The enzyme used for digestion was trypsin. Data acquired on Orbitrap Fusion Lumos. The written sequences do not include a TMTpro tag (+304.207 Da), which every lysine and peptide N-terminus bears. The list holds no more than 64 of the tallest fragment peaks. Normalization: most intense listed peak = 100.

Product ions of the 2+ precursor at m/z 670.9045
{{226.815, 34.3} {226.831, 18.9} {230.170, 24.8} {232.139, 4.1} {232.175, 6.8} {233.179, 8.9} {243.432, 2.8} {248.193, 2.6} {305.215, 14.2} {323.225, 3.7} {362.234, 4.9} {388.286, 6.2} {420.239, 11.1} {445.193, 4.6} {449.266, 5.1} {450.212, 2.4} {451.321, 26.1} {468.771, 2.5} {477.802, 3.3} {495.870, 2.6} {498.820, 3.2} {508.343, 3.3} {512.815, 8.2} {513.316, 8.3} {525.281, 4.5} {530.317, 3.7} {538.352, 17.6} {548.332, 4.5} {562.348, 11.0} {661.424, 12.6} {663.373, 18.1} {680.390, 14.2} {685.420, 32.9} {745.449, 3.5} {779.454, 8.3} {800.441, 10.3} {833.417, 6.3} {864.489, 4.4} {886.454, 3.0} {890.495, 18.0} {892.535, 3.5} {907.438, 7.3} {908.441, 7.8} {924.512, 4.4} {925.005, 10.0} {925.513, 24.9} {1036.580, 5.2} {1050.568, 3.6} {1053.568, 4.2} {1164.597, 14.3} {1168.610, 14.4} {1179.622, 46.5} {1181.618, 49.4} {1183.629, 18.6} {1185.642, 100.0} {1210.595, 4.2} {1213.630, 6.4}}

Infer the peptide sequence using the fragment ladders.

For precursor m/z 670.9045 and charge 2+: neutral mass 1339.794 Da.

y ions: C-terminus first, starting mass water plus a proton (19.018):
y1 451.321: +432.303 = K(+304.21)
y3 680.390: +229.069 = tentatively D + N, order unknown
y4 779.454: +99.064 = V
y5 892.535: +113.081 = L/I
MH+ - last y ion: 448.27 = tentatively G + S, after taking off the terminal +304.21, order unknown

b series, reading in from the N-terminus, initial value a proton (1.007):
b1 362.234: +361.227 = G with the terminal +304.21
b2 449.266: +87.032 = S
b3 562.348: +113.082 = L/I
b4 661.424: +99.076 = V
b6 890.495: +229.071 = tentatively D + N, order unknown
The last b ion falls 432.30 short of MH+ minus water, which corresponds to K(+304.21)

From these steps alone: GSLV[229.071 Da]K. Any L could be I.

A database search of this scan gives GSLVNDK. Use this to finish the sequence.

- ND: calculated 229.070, observed 229.071
Calculated mass 1339.796 Da; observed 1339.794 Da.

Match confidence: 98%
Annotated peaks:
451.321,y_1
680.390,y_3
779.454,y_4
892.535,y_5
362.234,b_1
449.266,b_2
562.348,b_3
661.424,b_4
890.495,b_6
548.332,y_2-H2O
663.373,y_3-NH3
305.215,cleaved tag